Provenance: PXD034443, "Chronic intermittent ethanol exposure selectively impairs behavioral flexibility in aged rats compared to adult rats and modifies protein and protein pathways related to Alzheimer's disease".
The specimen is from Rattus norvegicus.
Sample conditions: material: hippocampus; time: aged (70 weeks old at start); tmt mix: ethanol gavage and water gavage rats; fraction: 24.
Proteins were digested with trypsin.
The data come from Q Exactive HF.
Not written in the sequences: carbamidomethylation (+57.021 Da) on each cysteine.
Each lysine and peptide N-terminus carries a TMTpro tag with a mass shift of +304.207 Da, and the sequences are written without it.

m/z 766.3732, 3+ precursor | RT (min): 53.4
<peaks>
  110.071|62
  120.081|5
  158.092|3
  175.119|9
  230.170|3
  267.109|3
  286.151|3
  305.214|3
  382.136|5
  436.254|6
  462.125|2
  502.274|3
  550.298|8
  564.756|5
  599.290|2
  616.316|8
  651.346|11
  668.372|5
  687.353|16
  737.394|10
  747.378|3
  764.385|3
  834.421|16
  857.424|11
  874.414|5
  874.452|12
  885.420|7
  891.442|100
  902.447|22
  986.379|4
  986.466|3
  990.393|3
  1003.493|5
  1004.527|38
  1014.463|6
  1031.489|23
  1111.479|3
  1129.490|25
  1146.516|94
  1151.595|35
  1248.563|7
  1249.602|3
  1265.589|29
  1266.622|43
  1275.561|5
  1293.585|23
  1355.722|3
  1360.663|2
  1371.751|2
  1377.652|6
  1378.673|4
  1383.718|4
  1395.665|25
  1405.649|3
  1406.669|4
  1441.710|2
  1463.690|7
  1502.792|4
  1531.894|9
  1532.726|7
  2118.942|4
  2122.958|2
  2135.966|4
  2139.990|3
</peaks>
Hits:
- MNTNHEDFIGFANAQQR (confidence 99%)
PTMs: only the fixed ones
Theoretical neutral mass: 2296.0980 Da
Share of listed intensity explained: 87%
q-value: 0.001
Precursor neutral mass: 2296.098 Da
Termini: one end was not made by the enzyme
Labelled peaks:
mz,ion
110.071,immonium H
120.081,immonium F
158.092,y1-NH3
175.119,y1
267.109,internal HE
286.151,y2-NH3
305.214,intact tag
382.136,internal HED
436.254,b1
502.274,y4
550.298,b2
564.756,b7-H2O++
599.290,y5-NH3
616.316,y5
651.346,b3
687.353,y6
747.378,b4-H2O
834.421,y7
874.414,y15++
874.452,a5
885.420,b5-NH3
891.442,y8
902.447,b5
1003.493,a6
1004.527,y9
1014.463,b6-NH3
1031.489,b6
1129.490,b7-NH3
1146.516,b7
1151.595,y10
1249.602,y11-NH3
1265.589,a8
1266.622,y11
1293.585,b8
1377.652,y12-H2O
1378.673,a9
1395.665,y12
1406.669,b9
1463.690,b10
1532.726,y13